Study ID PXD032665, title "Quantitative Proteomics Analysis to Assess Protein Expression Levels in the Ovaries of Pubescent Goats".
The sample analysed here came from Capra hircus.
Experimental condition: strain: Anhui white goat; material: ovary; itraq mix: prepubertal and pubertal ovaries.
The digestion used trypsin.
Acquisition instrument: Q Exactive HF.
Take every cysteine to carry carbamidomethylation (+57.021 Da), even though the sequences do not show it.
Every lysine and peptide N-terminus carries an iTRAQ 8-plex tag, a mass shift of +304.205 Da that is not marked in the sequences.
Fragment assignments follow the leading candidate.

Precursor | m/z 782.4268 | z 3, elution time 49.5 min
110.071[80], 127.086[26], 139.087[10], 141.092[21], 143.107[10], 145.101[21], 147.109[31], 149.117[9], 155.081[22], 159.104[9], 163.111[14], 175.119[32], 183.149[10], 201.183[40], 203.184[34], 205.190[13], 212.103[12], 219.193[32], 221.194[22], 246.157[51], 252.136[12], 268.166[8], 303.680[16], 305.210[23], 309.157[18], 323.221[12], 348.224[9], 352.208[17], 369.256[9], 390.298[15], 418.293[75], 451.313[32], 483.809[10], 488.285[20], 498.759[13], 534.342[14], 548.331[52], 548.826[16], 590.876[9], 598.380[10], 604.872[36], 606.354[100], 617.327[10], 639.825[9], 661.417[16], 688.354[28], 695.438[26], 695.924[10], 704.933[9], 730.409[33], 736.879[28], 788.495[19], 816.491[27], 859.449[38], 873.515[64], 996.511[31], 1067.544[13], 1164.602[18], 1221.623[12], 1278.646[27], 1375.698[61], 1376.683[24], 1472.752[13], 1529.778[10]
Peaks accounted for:
y1 +R: 175.119
y2 +A: 246.157
y4 +LE: 488.285
y5 +E: 617.327
y6 +L: 730.409
y7 +E: 859.449
y8 +H: 996.511
y8²⁺: 498.759
y9 +A: 1067.544
y10 +P: 1164.602
y11 +G: 1221.623
y12 +G: 1278.646
y12²⁺: 639.825
y13 +P: 1375.698
y13²⁺: 688.354
y14 +P: 1472.752
y14²⁺: 736.879
y15 +G: 1529.778
b1 +L: 418.293
b3 +MG: 606.354
b5 +PL: 816.491
b6 +G: 873.515
a1: 390.298
internal GP-CO: 127.086
internal GP: 155.081
internal PGG: 212.103
internal GPP: 252.136
internal GPL: 268.166
internal GPPG: 309.157
immonium H: 110.071
Best candidate: LMGPLGPPGGPAHELELEAR
Posterior probability: 99%
Mods: only the fixed ones | Intensity explained: 58% | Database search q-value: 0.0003 | Observed mass: 2344.259 Da | Order taken from the database: M2-G3, P4-L5, L17-E18